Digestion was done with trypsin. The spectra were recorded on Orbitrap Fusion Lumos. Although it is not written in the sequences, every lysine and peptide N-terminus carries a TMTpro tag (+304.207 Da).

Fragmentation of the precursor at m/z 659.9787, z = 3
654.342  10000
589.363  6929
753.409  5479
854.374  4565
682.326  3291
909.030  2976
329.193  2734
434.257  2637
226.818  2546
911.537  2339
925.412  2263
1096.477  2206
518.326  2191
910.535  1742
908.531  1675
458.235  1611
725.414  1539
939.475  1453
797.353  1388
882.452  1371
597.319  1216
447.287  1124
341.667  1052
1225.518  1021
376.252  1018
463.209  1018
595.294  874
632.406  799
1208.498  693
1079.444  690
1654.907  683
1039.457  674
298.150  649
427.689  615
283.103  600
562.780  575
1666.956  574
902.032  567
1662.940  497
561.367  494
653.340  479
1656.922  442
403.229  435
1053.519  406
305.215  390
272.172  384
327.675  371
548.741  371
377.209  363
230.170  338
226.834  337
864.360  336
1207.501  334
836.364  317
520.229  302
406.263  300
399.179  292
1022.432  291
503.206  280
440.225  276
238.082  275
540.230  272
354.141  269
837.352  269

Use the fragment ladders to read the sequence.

For the precursor at m/z 659.9787 in charge state 3+, the neutral mass is 1976.914 Da.

y-ion series, C-terminus onward, starting at 19.018 (water plus a proton):
y2 272.172: +253.154 = a mass that would fit P + R
y3 329.193: +57.021 = G
y4 458.235: +129.042 = E
y5 595.294: +137.059 = H
y6 682.326: +87.032 = S
y7 797.353: +115.027 = D
y8 854.374: +57.021 = G
y9 925.412: +71.038 = A
y10 1039.457: +114.045 = N
y11 1096.477: +57.020 = G
y12 1225.518: +129.041 = E
Between the last y ion and the whole peptide (MH+): 752.40 = a gap that this step does not resolve

b ladder, read from the N-terminal end, beginning with a proton (1.007):
b1 434.257: +433.250 = E with the terminal +304.21
b2 597.319: +163.062 = Y
b3 654.342: +57.023 = G
b4 753.409: +99.067 = V
b5 882.452: +129.043 = E
b6 939.475: +57.023 = G
b7 1053.519: +114.044 = N

These steps get as far as EYGVEGNAGDSHEG{253.154}, leaving the gaps open.

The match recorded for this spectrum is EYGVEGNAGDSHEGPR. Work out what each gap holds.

PR accounts for the 253.154 gap (calc. 253.154).
Its calculated mass is 1976.915 Da, and the precursor gives 1976.914.

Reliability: near certain, 99%
Fragment matches: 272.17 -> y2; 329.19 -> y3; 458.24 -> y4; 595.29 -> y5; 298.15 -> y5++; 682.33 -> y6; 341.67 -> y6++; 797.35 -> y7; 399.18 -> y7++; 854.37 -> y8; 427.69 -> y8++; 925.41 -> y9; 463.21 -> y9++; 1039.46 -> y10; 520.23 -> y10++; 1096.48 -> y11; 548.74 -> y11++; 1225.52 -> y12; 434.26 -> b1; 597.32 -> b2; 654.34 -> b3; 753.41 -> b4; 882.45 -> b5; 939.48 -> b6; 1053.52 -> b7; 440.23 -> y4-H2O; 836.36 -> y8-H2O; 837.35 -> y8-NH3; 1022.43 -> y10-NH3; 1079.44 -> y11-NH3; 540.23 -> y11-NH3++; 1207.50 -> y12-H2O; 1208.50 -> y12-NH3; 406.26 -> a1; 725.41 -> a4; 354.14 -> int SHE; 305.22 -> tag ion